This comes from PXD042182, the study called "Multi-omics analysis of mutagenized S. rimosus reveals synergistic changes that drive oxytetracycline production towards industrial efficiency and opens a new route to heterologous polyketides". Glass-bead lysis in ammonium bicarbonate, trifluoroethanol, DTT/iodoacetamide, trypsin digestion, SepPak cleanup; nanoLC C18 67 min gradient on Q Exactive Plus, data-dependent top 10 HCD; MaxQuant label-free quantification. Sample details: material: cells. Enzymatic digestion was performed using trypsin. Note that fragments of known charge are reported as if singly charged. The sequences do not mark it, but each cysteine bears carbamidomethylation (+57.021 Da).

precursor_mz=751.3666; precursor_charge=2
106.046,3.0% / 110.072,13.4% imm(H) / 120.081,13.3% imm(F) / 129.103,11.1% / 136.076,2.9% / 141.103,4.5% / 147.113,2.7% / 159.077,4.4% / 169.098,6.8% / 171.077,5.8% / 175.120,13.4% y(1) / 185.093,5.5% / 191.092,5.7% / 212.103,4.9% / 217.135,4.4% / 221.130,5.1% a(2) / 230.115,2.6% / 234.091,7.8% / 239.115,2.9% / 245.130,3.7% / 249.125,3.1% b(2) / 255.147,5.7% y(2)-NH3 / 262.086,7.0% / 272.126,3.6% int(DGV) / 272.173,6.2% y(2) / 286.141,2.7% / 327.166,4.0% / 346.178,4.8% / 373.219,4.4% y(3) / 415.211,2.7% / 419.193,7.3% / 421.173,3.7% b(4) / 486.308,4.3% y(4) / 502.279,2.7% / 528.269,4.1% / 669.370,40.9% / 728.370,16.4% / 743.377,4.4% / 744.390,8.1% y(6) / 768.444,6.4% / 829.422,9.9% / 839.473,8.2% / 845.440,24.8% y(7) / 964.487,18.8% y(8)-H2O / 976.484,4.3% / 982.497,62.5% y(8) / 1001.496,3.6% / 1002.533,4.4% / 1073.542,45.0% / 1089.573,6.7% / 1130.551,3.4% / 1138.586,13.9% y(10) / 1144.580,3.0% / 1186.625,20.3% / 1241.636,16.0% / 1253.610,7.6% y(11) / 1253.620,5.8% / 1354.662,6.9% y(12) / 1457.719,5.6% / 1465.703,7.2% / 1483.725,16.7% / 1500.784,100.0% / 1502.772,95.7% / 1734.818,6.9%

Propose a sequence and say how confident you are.
FTDGVHTEELTPR
Certainty: secure
Competing matches: none

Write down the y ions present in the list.
y1, y2, y3, y4, y6, y7, y8, y10, y11 and y12.

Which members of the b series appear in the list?
b2 and b4.